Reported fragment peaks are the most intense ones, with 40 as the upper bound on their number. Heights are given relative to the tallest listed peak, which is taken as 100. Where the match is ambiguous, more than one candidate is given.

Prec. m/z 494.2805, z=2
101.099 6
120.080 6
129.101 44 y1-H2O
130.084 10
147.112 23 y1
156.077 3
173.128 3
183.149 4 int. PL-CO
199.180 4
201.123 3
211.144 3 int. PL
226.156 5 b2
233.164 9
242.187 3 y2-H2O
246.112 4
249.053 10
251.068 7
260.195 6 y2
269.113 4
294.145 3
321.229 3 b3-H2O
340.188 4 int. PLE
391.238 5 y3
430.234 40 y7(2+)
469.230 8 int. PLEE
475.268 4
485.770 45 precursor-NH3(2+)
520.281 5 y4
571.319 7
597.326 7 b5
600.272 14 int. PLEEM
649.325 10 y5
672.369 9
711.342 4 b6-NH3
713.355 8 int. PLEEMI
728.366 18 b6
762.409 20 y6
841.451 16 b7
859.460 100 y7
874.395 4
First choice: KPLEEMIK
Confidence: confident, 99%
Modifications: none
Calculated monoisotopic mass: 986.5471 Da
Error: -0.6 ppm
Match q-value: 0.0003
Source protein: Annexin (HPBE_LOCUS26498, A0A183GUX9)
Organism: Heligmosomoides polygyrus
Observed mass: 986.546 Da
Residues whose order the peaks leave open: none

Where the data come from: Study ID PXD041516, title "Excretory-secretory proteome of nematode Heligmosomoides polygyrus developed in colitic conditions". The sample derives from Heligmosomoides polygyrus bakeri. The sample: material: excretory-secretory products; time: L4 stage (6 days post infection). Enzyme: trypsin. Data were collected on LTQ Orbitrap Elite.